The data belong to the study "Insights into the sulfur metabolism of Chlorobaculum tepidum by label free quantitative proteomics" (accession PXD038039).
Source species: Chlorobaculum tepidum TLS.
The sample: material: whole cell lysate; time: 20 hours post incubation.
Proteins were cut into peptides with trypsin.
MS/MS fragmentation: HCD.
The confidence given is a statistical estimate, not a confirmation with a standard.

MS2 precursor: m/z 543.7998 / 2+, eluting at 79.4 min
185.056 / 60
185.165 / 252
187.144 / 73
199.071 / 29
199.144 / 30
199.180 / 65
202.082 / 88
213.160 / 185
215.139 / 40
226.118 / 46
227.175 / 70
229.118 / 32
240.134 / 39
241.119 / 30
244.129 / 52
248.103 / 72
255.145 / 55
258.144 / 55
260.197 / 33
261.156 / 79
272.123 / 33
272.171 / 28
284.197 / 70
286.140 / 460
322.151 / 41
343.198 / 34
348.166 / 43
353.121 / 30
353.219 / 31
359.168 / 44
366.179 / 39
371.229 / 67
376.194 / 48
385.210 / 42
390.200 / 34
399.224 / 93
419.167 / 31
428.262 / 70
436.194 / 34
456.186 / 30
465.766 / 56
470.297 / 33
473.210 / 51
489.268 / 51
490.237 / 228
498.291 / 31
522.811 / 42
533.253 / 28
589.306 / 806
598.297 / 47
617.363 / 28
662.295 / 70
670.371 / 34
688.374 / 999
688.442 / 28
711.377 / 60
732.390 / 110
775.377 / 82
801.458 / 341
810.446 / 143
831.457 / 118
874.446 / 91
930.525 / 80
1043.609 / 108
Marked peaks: 376.194 (y3 +NSR) | 490.237 (y4 +N) | 589.306 (y5 +V) | 688.374 (y6 +V) | 801.458 (y7 +L) | 286.140 (b3 +GDL) | 399.224 (b4 +L) | 498.291 (b5 +V) | 359.168 (y3-NH3) | 473.210 (y4-NH3) | 258.144 (a3) | 371.229 (a4) | 470.297 (a5) | 185.165 (int. LV-CO) | 199.144 (int. VV) | 199.180 (int. LL-CO) | 202.082 (int. NS) | 213.160 (int. LV) | 227.175 (int. LL) | 229.118 (int. DL)
ID: GDLLVVNNSR [99%]
Error: +2.0 ppm
Share of listed intensity explained: 63%
Source protein: S-adenosylmethionine:tRNA ribosyltransferase-isomerase (queA-2, Q8KCU4)
Taxon: Chlorobaculum tepidum
Order taken from the database: G1-L3, N8-R10